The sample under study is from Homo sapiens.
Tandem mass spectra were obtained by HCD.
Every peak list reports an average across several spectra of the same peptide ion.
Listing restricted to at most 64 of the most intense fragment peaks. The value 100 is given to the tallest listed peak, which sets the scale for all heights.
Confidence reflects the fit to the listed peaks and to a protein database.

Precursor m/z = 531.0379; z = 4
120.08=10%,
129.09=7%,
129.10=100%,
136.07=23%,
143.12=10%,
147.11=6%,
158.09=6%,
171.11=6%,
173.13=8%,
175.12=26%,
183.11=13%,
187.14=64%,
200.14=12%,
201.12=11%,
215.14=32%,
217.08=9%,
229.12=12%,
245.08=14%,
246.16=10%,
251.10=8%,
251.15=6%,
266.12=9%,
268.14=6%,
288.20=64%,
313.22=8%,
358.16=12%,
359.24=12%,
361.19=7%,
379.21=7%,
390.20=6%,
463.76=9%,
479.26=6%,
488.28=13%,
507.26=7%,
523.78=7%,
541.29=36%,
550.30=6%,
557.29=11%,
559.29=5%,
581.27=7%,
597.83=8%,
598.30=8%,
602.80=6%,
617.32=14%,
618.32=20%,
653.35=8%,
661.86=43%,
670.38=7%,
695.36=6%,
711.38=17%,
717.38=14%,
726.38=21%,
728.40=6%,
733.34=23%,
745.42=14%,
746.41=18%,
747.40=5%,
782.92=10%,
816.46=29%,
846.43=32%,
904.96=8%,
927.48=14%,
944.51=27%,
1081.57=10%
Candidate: AKLDELEGALHQAKEELAR (99%)
Modified residues: none | Molecular formula: C91H153N27O31 | Bond coverage: 15 of 18
Fragment assignments: 158.09 (y1-NH3), 175.12 (y1), 183.11 (b2-NH3), 200.14 (b2), 246.16 (y2), 313.22 (b3), 358.16 (internal LDE), 359.24 (y3), 361.19 (y9+++), 379.21 (internal LHQ), 463.76 (y8-H2O++), 488.28 (y4), 541.29 (y9++), 557.29 (b5), 597.83 (y10++), 617.32 (y5), 653.35 (b12++), 661.86 (y12++), 670.38 (b6), 717.38 (y13-H2O++), 726.38 (y13++), 745.42 (y6), 782.92 (y14++), 816.46 (y7), 904.96 (y16++), 927.48 (b9), 944.51 (y8), 1081.57 (y9)